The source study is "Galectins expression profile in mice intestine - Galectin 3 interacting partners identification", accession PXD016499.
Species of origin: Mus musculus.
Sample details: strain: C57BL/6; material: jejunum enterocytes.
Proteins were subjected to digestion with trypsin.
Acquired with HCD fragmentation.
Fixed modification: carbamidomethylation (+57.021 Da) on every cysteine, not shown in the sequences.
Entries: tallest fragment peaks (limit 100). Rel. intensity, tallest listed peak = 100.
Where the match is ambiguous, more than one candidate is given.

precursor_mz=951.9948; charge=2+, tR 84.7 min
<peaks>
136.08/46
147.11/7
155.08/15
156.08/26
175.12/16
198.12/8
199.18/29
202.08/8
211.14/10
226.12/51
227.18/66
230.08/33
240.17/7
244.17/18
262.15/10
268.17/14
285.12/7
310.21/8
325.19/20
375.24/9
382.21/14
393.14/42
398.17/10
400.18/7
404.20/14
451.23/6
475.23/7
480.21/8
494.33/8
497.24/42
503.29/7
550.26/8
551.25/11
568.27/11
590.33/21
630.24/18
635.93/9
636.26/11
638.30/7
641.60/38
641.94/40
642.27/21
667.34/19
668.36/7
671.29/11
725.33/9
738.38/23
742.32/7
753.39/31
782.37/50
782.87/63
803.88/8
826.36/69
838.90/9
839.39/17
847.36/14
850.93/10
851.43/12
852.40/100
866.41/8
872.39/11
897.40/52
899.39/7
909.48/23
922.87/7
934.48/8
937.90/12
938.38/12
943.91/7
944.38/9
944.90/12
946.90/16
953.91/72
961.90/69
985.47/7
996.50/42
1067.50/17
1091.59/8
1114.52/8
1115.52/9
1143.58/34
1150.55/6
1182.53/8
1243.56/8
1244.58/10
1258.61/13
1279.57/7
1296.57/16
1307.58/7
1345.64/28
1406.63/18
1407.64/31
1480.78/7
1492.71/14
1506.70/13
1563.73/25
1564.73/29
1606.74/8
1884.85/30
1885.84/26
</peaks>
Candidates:
#1 ILIPGINDAVAPVTDEEH | 99%
PTMs: none; Bonds covered: 11 of 17; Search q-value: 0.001; Organism: Mus musculus; Neutral mass: 1901.975 Da; Peptide ends: one end was not made by the enzyme; Order not shown by the fragments: P4-G5, A9-V10, P12-V13, T14-E16
Peak annotations: y1 at 156.08, y2 at 285.12, y5 at 630.24, y7 at 826.36, y8 at 897.40, y10 at 1067.50, y11 at 1182.53, y12 at 1296.57, y15 at 1563.73, y15++ at 782.37, b2 at 227.18, b5 at 494.33, y14-NH3++ at 725.33, a2 at 199.18, int(IPG) at 268.17, int(PGIN) at 382.21, int(GIND) at 400.18, int(PGIND) at 497.24, int(PGINDA) at 568.27, int(PVTDEE) at 671.29, y15++ isotope at 782.87, y15 isotope at 1564.73